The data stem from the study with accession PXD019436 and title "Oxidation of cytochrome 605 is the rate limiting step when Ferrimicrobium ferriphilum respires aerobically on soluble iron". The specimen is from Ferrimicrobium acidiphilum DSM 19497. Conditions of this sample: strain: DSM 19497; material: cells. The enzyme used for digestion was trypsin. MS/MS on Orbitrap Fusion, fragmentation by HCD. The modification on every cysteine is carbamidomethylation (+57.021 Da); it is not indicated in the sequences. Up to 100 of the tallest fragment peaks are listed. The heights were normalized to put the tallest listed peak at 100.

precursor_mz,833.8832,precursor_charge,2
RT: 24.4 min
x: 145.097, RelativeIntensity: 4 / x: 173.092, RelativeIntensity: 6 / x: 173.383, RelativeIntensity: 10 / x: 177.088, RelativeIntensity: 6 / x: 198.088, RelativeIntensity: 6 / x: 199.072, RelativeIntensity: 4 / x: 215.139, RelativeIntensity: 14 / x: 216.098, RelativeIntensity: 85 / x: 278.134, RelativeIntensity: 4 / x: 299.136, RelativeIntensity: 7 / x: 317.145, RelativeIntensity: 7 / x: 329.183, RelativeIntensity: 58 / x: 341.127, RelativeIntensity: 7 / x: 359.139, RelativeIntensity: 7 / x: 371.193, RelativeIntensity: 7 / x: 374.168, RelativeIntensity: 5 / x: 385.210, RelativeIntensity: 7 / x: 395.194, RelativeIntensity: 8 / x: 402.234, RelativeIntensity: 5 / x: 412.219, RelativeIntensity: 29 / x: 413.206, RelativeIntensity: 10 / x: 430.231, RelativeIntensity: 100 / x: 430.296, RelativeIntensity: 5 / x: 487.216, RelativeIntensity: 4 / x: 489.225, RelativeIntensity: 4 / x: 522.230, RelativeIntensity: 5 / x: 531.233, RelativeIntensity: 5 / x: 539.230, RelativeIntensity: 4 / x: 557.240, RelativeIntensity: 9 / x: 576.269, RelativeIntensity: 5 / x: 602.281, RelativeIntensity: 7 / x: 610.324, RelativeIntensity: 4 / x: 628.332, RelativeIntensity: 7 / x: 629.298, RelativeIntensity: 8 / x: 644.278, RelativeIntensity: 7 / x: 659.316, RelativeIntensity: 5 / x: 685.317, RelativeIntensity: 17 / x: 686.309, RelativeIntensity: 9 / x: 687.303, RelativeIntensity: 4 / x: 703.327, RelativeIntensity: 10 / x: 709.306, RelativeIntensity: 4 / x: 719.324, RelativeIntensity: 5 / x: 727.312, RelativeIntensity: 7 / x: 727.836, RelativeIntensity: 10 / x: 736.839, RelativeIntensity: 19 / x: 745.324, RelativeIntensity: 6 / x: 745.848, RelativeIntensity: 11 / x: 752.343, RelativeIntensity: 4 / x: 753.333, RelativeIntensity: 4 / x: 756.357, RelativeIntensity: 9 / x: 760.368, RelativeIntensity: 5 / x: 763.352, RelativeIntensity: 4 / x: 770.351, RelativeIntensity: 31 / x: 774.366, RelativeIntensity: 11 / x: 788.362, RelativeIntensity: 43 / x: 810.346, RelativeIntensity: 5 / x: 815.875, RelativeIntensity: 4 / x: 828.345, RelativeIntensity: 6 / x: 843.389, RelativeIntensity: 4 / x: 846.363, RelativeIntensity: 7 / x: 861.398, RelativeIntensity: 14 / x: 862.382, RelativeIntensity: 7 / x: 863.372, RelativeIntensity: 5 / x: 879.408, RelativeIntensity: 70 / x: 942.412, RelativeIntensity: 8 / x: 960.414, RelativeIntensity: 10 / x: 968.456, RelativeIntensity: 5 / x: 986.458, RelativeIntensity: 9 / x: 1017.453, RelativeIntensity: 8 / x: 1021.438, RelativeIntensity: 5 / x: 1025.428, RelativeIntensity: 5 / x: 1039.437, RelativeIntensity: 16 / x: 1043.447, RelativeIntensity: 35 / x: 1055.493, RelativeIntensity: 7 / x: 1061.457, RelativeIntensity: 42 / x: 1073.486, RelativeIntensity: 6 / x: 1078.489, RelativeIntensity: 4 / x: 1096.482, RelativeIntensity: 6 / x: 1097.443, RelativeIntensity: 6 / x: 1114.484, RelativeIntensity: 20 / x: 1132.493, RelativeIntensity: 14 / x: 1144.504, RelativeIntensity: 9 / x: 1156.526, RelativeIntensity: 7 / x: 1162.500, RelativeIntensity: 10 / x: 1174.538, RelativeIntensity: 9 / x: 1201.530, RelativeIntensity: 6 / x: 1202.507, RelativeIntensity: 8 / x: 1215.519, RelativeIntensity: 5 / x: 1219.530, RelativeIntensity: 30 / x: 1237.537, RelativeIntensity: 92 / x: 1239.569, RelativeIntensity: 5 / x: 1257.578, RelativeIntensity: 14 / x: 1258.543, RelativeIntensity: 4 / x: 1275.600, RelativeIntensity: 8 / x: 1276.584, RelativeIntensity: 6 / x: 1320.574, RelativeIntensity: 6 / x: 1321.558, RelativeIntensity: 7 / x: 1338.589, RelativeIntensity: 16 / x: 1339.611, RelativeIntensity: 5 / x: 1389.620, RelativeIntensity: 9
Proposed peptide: SQLTPTCPTSTTNTAS
Confidence in the match: near certain, 99%
Mods: only the fixed ones
Theoretical neutral mass: 1665.7516 Da
Precursor mass error: +0.2 ppm
Backbone bonds with an ion: 11 of 15
Measured neutral mass: 1665.752 Da
Explained peaks: 145.097 is internal-TA-CO | 173.092 is internal-TA | 177.088 is y2 | 198.088 is b2-H2O | 199.072 is b2-NH3 | 215.139 is internal-LT | 216.098 is b2 | 278.134 is y3 | 299.136 is internal-TTN-H2O | 317.145 is internal-TTN | 329.183 is b3 | 341.127 is internal-PTC-H2O | 359.139 is internal-PTC | 374.168 is y4-H2O | 402.234 is a4 | 412.219 is b4-H2O | 413.206 is b4-NH3 | 430.231 is b4 | 557.240 is internal-PTCPT | 576.269 is y6-H2O | 602.281 is internal-PTSTTN | 610.324 is b6-H2O | 628.332 is b6 | 760.368 is a7 | 770.351 is b7-H2O | 788.362 is b7 | 861.398 is y9-H2O | 862.382 is y9-NH3 | 879.408 is y9 | 968.456 is b9-H2O | 986.458 is b9 | 1021.438 is y10-H2O | 1039.437 is y10 | 1055.493 is b10-H2O | 1073.486 is b10 | 1156.526 is b11-H2O | 1174.538 is b11 | 1219.530 is y12-H2O | 1237.537 is y12 | 1257.578 is b12-H2O | 1275.600 is b12 | 1320.574 is y13-H2O | 1321.558 is y13-NH3 | 1338.589 is y13 | 1389.620 is b13